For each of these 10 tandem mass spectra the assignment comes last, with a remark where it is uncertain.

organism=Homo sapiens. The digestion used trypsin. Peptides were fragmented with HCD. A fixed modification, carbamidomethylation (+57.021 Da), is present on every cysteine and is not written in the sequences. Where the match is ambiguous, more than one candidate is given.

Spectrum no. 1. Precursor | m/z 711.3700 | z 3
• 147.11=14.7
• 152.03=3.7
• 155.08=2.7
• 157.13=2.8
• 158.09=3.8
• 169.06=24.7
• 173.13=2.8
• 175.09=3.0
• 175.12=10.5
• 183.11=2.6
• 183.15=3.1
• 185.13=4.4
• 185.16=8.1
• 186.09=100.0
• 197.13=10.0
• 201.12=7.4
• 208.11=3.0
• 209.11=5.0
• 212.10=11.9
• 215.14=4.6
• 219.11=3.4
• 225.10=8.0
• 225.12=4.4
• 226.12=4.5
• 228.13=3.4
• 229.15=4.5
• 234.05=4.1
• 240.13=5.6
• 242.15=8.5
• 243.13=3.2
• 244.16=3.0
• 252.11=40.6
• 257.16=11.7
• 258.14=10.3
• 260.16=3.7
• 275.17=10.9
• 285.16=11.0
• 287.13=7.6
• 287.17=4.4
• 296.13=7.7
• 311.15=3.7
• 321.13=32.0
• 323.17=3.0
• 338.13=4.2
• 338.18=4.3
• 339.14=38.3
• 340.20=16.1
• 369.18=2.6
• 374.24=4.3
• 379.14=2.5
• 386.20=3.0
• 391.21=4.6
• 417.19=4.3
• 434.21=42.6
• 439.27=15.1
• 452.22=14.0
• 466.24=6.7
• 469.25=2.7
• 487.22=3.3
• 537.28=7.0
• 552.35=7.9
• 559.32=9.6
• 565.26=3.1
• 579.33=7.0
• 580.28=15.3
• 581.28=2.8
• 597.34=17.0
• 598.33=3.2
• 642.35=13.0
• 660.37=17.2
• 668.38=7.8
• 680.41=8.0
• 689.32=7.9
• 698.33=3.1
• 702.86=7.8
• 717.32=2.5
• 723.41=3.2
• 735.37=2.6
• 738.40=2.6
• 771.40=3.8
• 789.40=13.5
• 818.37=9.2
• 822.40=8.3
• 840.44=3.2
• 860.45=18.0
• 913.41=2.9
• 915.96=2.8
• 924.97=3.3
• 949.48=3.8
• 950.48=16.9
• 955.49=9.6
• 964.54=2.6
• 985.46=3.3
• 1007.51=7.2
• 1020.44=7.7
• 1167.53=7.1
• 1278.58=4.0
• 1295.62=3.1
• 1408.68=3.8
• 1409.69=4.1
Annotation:
y1 +K 147.11
y2 +Q 275.17
y3 +V 374.24
y5 +GQ 559.32
y6 +T 660.37
y7 +E 789.40
y8 +A 860.45
y9 +F 1007.51
y10 +C 1167.53
y11 +Q 1295.62
y12 +I 1408.68
b2 +AN 186.09
b3 +V 285.16
b7 723.41
b9 +IQ 964.54
y2-17 258.14
y6-18 642.35
y7-18 771.40
y7-18(2+) 386.20
y11-17 1278.58
b2-17 169.06
a2 158.09
a3 257.16
internal-TGQ 287.13
internal-PNK 340.20
internal-CFA 379.14
internal-VPNK 439.27
internal-PNKVI 552.35
internal-PNKVIQ 680.41
y12 13C 1409.69
Potential peptides:
1. ANVPNKVIQCFAETGQVQK at M+1 - very likely

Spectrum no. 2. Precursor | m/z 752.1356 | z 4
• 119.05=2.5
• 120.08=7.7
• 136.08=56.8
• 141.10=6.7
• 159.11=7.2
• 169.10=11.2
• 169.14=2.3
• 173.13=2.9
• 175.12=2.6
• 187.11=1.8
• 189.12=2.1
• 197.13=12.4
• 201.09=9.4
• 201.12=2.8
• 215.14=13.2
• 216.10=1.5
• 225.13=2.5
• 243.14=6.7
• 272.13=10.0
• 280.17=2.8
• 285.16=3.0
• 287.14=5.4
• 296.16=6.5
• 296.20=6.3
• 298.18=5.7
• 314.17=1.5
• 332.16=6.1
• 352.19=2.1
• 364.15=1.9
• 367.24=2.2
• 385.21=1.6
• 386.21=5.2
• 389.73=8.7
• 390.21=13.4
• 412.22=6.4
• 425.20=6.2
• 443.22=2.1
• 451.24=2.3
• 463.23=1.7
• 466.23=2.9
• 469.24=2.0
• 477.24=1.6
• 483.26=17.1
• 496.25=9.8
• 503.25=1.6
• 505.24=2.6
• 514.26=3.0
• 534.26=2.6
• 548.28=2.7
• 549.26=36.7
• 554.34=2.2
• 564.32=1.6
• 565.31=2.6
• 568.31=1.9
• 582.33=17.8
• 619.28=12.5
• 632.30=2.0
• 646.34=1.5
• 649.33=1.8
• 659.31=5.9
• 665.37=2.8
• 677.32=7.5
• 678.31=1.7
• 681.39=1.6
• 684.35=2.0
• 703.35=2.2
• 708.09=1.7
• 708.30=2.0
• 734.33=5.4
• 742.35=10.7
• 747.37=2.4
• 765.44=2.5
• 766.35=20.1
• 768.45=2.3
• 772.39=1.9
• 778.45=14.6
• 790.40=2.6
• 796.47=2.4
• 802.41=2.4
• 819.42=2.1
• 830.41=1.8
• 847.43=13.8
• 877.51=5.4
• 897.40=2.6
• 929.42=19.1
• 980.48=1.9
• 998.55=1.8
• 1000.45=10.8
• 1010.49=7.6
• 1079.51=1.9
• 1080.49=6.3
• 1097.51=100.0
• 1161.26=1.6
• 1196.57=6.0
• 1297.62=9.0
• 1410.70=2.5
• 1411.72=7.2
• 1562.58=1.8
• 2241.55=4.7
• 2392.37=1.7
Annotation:
y1 +R 175.12
y3 +SQ 390.21
y4 +D 505.24
y5 +N 619.28
y6 +F 766.35
y7 +Y 929.42
y8 +A 1000.45
y9 +P 1097.51
y9(2+) 549.26
y10 +V 1196.57
y11 +T 1297.62
y11(2+) 649.33
y12 +I 1410.70
y9-18 1079.51
y9-17 1080.49
internal-PA-28 141.10
internal-PA 169.10
internal-PV-28 169.14
internal-TV-28 173.13
internal-PV 197.13
internal-AE 201.09
internal-TV 201.12
internal-IT 215.14
internal-SQ 216.10
internal-AEA 272.13
internal-TVP-18 280.17
internal-TVP 298.18
internal-PAY 332.16
internal-EAY 364.15
internal-EAYL 477.24
internal-PAYFND 708.30
Imm-F 120.08
Imm-Y 136.08
Potential peptides:
1. ETAEAYLGQ[+0.9840]PVKHAVITVPAYFNDSQR - likely
2. ETAEAYLGQPVKHAVITVPAYFNDSQR at M+1 - long shot

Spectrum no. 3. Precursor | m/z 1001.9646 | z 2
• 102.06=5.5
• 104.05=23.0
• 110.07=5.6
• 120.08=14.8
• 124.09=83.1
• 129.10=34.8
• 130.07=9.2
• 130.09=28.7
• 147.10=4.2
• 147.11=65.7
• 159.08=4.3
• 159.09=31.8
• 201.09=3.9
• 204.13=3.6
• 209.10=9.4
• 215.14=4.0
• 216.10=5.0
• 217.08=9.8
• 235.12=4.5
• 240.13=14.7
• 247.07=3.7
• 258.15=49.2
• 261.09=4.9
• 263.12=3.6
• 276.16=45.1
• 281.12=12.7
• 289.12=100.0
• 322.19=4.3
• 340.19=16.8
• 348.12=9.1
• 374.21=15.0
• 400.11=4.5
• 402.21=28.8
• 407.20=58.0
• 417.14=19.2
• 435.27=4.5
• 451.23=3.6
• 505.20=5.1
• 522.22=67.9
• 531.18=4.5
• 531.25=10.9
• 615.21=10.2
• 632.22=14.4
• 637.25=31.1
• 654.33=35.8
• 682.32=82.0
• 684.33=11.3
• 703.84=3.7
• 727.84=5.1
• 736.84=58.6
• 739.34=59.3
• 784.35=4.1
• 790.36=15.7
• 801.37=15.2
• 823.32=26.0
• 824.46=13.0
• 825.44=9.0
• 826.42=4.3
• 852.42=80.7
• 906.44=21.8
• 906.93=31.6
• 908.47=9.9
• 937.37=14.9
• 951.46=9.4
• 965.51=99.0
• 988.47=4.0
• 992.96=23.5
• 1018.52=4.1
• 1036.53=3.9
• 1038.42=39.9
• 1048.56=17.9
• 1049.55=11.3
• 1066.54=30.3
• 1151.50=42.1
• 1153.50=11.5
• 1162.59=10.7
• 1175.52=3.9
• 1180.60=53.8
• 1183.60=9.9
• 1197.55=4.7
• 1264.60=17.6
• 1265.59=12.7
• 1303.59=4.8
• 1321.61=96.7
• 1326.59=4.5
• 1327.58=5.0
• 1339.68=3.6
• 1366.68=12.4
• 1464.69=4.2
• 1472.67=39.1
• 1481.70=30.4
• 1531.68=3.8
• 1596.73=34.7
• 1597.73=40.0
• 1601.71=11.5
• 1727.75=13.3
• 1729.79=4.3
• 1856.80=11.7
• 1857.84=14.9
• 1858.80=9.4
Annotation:
y1 +K 147.11
y2 +E 276.16
y3 +M 407.20
y4 +D 522.22
y5 +D 637.25
y6 +W 823.32
y7 +N 937.37
y8 +T 1038.42
y9 +I 1151.50
y10 +I 1264.60
y11 +G 1321.61
b5 682.32
b6 +G 739.34
b7 +I 852.42
b8 +I 965.51
b9 +T 1066.54
b10 +N 1180.60
b11 +W 1366.68
b12 +D 1481.70
b13 +D 1596.73
b14 +M 1727.75
b15 +E 1856.80
y1-18 129.10
y1-17 130.09
y2-18 258.15
y11-18 1303.59
b10-18 1162.59
b12-17 1464.69
b13-17(2+) 790.36
a5 654.33
precursor-18(2+) 992.96
internal-IT 215.14
internal-TN 216.10
internal-DM 247.07
internal-ME 261.09
internal-PIE 340.19
internal-WDD 417.14
Imm-E 102.06
Imm-M 104.05
Imm-H 110.07
Imm-W 159.09
b13 13C 1597.73
Potential peptides:
1. [+42.0106]-YPIEHGIITNWDDMEK - near certain

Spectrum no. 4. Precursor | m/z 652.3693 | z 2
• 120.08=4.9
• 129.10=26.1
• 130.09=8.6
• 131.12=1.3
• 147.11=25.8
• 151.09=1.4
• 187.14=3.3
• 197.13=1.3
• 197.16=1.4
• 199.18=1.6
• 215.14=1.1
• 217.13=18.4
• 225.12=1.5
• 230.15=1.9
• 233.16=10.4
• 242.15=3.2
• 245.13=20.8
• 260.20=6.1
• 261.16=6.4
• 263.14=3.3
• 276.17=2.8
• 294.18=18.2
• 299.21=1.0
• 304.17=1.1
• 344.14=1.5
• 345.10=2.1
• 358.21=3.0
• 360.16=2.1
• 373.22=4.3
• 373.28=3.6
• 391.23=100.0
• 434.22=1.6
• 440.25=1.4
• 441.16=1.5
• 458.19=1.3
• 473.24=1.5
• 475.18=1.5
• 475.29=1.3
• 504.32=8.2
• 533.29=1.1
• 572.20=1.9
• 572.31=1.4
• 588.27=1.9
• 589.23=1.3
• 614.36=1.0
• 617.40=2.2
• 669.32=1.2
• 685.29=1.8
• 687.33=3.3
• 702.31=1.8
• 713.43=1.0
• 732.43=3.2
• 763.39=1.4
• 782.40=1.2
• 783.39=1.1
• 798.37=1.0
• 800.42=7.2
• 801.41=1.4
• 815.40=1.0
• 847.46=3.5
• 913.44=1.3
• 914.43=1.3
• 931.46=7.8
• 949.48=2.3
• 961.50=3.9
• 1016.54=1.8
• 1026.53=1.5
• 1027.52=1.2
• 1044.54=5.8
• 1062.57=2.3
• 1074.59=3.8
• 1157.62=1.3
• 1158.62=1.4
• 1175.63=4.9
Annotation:
y1 +K 147.11
y2 +I 260.20
y3 +L 373.28
y4 +M 504.32
y5 +I 617.40
y6 +D 732.43
y7 +N[+0.9840] 847.46
y8 +N 961.50
y9 +L 1074.59
y10 +T 1175.63
b2 +KT 230.15
b5 +LNN[+0.9840] 572.31
b6 +D 687.33
b7 +I 800.42
b8 +M 931.46
b9 +L 1044.54
b10 +I 1157.62
y1-18 129.10
y1-17 130.09
b4-17 440.25
b6-18 669.32
b7-18 782.40
b7-17 783.39
b8-18 913.44
b8-17 914.43
b9-18 1026.53
b9-17 1027.52
a9 1016.54
internal-N[+0.9840]DI 344.14
internal-NN[+0.9840]D 345.10
internal-IML 358.21
internal-DIM 360.16
internal-LNN[+0.9840]D 458.19
internal-DIML 473.24
internal-N[+0.9840]DIM 475.18
b10 13C 1158.62
Potential peptides:
1. KTLNN[+0.9840]DIMLIK - near certain

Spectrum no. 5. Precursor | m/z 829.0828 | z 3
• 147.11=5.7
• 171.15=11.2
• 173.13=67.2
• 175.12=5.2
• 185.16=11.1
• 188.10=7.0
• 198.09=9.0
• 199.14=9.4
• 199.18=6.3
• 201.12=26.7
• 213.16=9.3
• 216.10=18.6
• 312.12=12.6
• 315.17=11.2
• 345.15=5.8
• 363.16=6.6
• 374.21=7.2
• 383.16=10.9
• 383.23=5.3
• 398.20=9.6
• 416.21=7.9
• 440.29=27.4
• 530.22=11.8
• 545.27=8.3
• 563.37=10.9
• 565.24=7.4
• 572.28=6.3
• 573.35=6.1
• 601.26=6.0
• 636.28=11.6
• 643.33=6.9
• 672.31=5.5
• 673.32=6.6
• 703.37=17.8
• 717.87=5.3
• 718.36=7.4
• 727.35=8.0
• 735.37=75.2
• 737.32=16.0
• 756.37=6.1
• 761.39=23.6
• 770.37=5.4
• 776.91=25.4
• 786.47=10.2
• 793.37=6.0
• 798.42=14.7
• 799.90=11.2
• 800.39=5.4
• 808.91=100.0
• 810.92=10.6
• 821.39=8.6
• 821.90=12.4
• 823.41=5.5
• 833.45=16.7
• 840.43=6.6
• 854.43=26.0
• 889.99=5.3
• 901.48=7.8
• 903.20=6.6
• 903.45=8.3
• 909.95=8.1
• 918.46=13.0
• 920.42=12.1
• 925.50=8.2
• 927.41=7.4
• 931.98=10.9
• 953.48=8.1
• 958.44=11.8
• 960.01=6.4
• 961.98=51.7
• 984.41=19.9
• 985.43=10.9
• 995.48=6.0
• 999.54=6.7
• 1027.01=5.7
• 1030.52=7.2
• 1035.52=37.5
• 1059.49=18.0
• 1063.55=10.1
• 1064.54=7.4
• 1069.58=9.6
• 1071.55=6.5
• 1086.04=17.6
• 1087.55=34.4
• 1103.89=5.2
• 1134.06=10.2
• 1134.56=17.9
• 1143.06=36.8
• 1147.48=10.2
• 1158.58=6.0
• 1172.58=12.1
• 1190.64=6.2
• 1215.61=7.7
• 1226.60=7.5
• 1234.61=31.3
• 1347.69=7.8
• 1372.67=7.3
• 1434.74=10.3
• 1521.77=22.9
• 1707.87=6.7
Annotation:
y1 +K 147.11
y5 573.35
y8 +DNV 901.48
y9 +E 1030.52
y10 +G 1087.55
y11 +F 1234.61
y12 +L 1347.69
y13 +S 1434.74
y13(2+) 717.87
y14 +S 1521.77
y14(2+) 761.39
y15(2+) +V 810.92
y16 +S 1707.87
y16(2+) 854.43
y17(2+) +Q 918.46
y18(2+) +S 961.98
y19(2+) +F 1035.52
y20(2+) +T 1086.04
y21(2+) +N 1143.06
b2 +TV 201.12
b3 +N 315.17
b4 +T 416.21
y17-17(2+) 909.95
y19-17(2+) 1027.01
y21-18(2+) 1134.06
y21-17(2+) 1134.56
b4-18 398.20
b5-18 545.27
a2 173.13
internal-NT-28 188.10
internal-NT-18 198.09
internal-NT 216.10
internal-NTF-18 345.15
internal-NTF 363.16
Potential peptides:
1. TVNTFSQSVSSLFGEDNVRAAQK - near certain

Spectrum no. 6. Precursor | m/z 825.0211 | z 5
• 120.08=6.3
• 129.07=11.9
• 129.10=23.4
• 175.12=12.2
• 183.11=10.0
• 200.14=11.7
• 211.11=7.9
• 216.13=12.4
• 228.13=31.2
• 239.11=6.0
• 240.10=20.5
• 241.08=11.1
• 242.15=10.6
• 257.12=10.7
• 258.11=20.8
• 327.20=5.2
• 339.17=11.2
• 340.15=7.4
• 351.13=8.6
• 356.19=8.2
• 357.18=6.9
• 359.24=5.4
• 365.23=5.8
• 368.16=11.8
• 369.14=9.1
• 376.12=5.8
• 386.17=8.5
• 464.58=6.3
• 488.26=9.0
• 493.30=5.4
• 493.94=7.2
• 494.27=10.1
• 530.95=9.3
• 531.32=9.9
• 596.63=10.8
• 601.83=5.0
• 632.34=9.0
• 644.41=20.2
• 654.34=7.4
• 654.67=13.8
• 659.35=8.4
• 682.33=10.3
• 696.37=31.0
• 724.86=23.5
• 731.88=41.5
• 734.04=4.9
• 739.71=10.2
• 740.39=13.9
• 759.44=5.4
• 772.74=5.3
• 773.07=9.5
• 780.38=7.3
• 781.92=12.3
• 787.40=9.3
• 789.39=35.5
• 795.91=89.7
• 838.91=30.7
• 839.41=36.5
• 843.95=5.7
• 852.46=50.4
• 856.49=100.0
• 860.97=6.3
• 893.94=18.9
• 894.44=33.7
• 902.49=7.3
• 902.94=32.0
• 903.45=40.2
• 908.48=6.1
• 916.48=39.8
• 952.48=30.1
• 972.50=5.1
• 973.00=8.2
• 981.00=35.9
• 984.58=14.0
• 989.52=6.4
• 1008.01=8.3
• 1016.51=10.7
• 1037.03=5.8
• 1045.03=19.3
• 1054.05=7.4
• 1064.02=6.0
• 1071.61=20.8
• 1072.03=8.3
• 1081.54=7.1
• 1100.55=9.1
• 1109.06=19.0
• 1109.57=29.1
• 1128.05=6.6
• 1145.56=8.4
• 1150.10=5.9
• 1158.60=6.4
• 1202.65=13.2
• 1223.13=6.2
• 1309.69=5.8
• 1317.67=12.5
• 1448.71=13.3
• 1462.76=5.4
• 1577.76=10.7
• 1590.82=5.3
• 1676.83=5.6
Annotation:
y1 +R 175.12
y3 +AL 359.24
y5 +TA 531.32
y6 +L 644.41
y7 +D 759.44
y8 +P 856.49
y9 +K 984.58
y10 +S 1071.61
y11 +M 1202.65
y11(2+) 601.83
y12 +D 1317.67
y12(2+) 659.35
y13 +M 1448.71
y13(2+) 724.86
y14 +E 1577.76
y14(2+) 789.39
y15 +V 1676.83
y15(2+) 838.91
y16(2+) +Q 902.94
y17(2+) +V 952.48
y18(2+) +Q 1016.51
b3 +KVH 365.23
b4 +E 494.27
b10(2+) 632.34
b11(2+) +Q 696.37
b11(3+) 464.58
b12 +A 1462.76
b12(2+) 731.88
b12(3+) 488.26
b13 +Q 1590.82
b13(2+) 795.91
b13(3+) 530.95
b14(2+) +L 852.46
b15(2+) +Q 916.48
b16(2+) +E 981.00
b16(3+) 654.34
b17(2+) +Q 1045.03
b18(2+) +Q 1109.06
b18(3+) 739.71
b19(2+) +V 1158.60
b19(3+) 772.74
y14-18(2+) 780.38
y16-18(2+) 893.94
y16-17(2+) 894.44
y18-17(2+) 1008.01
y19-17(2+) 1072.03
b13-17(2+) 787.40
b14-17(2+) 843.95
b16-17(2+) 972.50
b18-17(2+) 1100.55
internal-QV-28 200.14
internal-SK 216.13
internal-QV 228.13
internal-QE-18 240.10
internal-LQ 242.15
internal-QQ 257.12
internal-QE 258.11
internal-VQV 327.20
internal-QVE-18 339.17
internal-QQV 356.19
internal-QVE 357.18
internal-QEQ-18 368.16
internal-EMD 376.12
internal-QEQ 386.17
b16(3+) 13C 654.67
b19(3+) 13C 773.07
y15(2+) 13C 839.41
y16(2+) 13C 903.45
b16-17(2+) 13C 973.00
b18(2+) 13C 1109.57
Potential peptides:
1. KVHEEEIRELQAQLQEQQVQVEMDMSKPDLTAALR at M+1 - very likely

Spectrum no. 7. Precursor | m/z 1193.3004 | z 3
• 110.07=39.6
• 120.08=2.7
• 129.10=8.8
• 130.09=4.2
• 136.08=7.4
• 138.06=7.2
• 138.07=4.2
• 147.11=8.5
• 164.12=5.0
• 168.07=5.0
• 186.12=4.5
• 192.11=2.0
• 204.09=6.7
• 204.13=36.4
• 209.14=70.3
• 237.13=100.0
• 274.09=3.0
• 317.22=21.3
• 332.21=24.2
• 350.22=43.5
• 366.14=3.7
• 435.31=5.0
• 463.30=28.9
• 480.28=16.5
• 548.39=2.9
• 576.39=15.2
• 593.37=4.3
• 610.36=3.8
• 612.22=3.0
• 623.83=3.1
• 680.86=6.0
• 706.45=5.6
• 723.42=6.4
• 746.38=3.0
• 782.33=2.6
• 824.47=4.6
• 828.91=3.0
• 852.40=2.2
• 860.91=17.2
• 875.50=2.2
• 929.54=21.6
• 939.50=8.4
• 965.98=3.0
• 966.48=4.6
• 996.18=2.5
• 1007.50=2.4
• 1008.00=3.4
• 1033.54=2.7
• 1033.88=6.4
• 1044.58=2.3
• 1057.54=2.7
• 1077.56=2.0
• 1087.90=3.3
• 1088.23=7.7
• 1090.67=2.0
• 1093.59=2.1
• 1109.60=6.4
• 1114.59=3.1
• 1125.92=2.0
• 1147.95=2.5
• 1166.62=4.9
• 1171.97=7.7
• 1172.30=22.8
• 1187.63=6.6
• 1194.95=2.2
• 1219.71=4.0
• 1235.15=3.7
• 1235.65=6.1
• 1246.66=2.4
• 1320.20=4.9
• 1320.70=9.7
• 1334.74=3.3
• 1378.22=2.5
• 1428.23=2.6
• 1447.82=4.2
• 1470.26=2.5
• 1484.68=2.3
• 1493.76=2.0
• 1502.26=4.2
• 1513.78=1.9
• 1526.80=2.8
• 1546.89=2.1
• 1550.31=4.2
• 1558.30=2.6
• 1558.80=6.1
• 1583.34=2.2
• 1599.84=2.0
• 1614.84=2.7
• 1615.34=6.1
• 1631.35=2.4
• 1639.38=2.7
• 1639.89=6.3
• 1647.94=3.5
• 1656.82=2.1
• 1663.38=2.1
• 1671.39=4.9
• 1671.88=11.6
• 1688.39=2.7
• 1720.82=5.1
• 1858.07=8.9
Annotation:
y1 +K 147.11
y2 +G 204.13
y3 +I 317.22
y4 +Y 480.28
y5 +L 593.37
y6 +L 706.45
y9 +IRD 1090.67
y10 +E 1219.71
y10(2+) 610.36
y11 +D 1334.74
y12 +I 1447.82
y13 +V 1546.89
y14 +T 1647.94
y16 +PI 1858.07
y16(2+) 929.54
y21(2+) 1166.62
y22(2+) +H 1235.15
y24(2+) +GL 1320.20
y26(2+) +TD 1428.23
y28(2+) +LM[+15.9949] 1558.30
y29(2+) +I 1614.84
y30(2+) +I 1671.39
y30(3+) 1114.59
b2 +HV 237.13
b3 +I 350.22
b4 +I 463.30
b5 +L 576.39
b6 +M[+15.9949] 723.42
b7 +T 824.47
b8 +D 939.50
b10 +GL 1109.60
b11 +H 1246.66
b11(2+) 623.83
b12(2+) +N 680.86
b13(2+) +M 746.38
b16 +GGD 1720.82
b16(2+) 860.91
b18(2+) +PI 965.98
b29(2+) 1631.35
y1-18 129.10
y1-17 130.09
y2-18 186.12
y30-64(2+) 1639.38
b3-18 332.21
b8-64 875.50
b16-64 1656.82
b16-17(2+) 852.40
b19-18(2+) 1007.50
b19-17(2+) 1008.00
a2 209.14
a4 435.31
a5 548.39
precursor-64(3+) 1171.97
precursor-17(3+) 1187.63
Imm-H 110.07
Imm-Y 136.08
b18(2+) 13C 966.48
precursor-64(3+) 13C 1172.30
y22(2+) 13C 1235.65
y24(2+) 13C 1320.70
y28(2+) 13C 1558.80
y29(2+) 13C 1615.34
y30-64(2+) 13C 1639.89
y30(2+) 13C 1671.88
Potential peptides:
1. HVIILM[+15.9949]TDGLHNMGGDPITVIDEIRDLLYIGK - near certain

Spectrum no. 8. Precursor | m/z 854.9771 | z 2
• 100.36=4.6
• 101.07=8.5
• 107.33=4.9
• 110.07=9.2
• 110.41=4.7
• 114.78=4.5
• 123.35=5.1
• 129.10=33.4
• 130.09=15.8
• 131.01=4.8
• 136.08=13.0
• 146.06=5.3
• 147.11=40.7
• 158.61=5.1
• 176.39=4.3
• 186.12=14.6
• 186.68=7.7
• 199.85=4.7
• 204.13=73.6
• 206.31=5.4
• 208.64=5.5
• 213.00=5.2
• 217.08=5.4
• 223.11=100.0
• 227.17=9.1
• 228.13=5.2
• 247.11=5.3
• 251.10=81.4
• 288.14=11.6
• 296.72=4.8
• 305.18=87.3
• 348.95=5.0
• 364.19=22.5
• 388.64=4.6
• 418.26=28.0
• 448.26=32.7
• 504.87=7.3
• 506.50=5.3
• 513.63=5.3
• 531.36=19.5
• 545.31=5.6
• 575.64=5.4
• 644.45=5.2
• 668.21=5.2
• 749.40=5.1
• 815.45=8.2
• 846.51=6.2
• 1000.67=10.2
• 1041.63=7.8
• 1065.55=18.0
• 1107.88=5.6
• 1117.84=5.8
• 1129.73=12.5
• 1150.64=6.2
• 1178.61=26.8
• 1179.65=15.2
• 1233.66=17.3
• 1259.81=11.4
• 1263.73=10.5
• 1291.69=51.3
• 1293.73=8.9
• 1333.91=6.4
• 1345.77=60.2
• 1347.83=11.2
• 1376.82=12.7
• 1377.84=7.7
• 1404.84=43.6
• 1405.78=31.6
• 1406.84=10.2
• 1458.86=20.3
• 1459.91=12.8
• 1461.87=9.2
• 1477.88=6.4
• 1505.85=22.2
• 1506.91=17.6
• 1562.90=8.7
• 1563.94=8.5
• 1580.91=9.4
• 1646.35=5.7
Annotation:
y1 +K 147.11
y2 +G 204.13
y3 +T 305.18
y4 +L 418.26
y5 +L 531.36
y12 1345.77
y13 +I 1458.86
b2 +SY 251.10
b3 +I 364.19
b10 1178.61
b11 +L 1291.69
y1-18 129.10
y1-17 130.09
y2-18 186.12
a2 223.11
internal-SE 217.08
internal-LL 227.17
Imm-Y 136.08
Potential peptides:
1. SYISEETRVLLLTGK - near certain

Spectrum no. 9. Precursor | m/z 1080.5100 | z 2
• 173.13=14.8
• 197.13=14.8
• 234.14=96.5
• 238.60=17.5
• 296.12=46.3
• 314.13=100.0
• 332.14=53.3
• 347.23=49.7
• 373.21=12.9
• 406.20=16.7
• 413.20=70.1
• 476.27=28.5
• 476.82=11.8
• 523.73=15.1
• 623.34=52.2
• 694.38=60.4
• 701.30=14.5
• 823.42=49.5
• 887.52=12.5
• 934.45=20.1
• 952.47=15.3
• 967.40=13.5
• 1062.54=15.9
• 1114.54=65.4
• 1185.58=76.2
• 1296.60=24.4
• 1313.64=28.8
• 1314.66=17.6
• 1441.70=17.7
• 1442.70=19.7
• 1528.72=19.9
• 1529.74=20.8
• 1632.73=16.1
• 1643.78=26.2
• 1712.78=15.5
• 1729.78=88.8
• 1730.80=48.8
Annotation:
y2 +SK 234.14
y3 +I 347.23
y4 +E 476.27
y5 +F 623.34
y6 +A 694.38
y7 +E 823.42
y9 +YQ 1114.54
y10 +A 1185.58
y11 +Q 1313.64
y12 +Q 1441.70
y13 +S 1528.72
b3 +Q[+0.9840]TT 332.14
y8-17 934.45
y11-17 1296.60
y15-17 1712.78
b3-18 314.13
b4-18 413.20
b7-18 701.30
y12 13C 1442.70
y13 13C 1529.74
Potential peptides:
1. Q[+0.9840]TTVSNSQQAYQEAFEISK - near certain

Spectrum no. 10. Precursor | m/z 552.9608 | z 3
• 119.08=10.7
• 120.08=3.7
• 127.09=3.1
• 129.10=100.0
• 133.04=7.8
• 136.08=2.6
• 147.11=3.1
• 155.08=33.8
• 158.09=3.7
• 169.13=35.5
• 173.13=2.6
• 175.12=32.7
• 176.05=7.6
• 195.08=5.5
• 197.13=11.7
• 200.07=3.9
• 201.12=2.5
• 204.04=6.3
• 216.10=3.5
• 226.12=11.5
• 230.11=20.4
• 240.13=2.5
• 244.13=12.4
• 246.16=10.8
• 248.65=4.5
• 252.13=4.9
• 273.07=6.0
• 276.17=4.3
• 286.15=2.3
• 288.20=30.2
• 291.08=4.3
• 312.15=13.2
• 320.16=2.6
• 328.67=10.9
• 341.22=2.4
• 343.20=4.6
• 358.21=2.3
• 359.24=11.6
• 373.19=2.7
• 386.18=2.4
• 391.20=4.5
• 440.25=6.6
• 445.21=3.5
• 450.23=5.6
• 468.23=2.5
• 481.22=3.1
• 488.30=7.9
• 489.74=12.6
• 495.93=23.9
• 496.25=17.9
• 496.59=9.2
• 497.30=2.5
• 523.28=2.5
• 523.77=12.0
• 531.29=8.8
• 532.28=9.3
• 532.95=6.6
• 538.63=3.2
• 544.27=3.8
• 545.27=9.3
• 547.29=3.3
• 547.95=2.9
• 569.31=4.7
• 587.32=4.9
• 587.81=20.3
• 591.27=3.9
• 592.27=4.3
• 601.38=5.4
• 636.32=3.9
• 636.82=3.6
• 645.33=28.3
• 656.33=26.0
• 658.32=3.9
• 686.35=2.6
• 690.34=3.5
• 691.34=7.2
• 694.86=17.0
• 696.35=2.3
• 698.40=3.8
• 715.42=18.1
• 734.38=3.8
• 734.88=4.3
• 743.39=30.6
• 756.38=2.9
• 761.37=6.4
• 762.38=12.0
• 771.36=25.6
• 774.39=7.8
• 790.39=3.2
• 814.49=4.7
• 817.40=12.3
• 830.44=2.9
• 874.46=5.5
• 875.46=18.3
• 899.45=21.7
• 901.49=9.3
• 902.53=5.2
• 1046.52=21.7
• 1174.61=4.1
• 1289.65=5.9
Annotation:
y1 +R 175.12
y2 +A 246.16
y3 +L 359.24
y4(2+) +H 248.65
y5 +C 656.33
y5(2+) 328.67
y6 +D 771.36
y6(2+) 386.18
y7 +K 899.45
y7(2+) 450.23
y8 +F 1046.52
y8(2+) 523.77
y9 +K 1174.61
y9(2+) 587.81
y10 +D 1289.65
y10(2+) 645.33
y11(2+) +V 694.86
y12(2+) +P 743.39
y12(3+) 495.93
y1-17 158.09
y5-17(2+) 320.16
y10-18(2+) 636.32
y10-17(2+) 636.82
y11-17(2+) 686.35
y12-18(2+) 734.38
y12-17(2+) 734.88
b2-17 252.13
precursor-17(3+) 547.29
internal-PVD 312.15
internal-VDK 343.20
internal-DKF 391.20
internal-PVDK 440.25
internal-PVDKF 587.32
Imm-F 120.08
Imm-C(cam) 133.04
Potential peptides:
1. [+43.0058]-KPVDKFKDCHLAR - near certain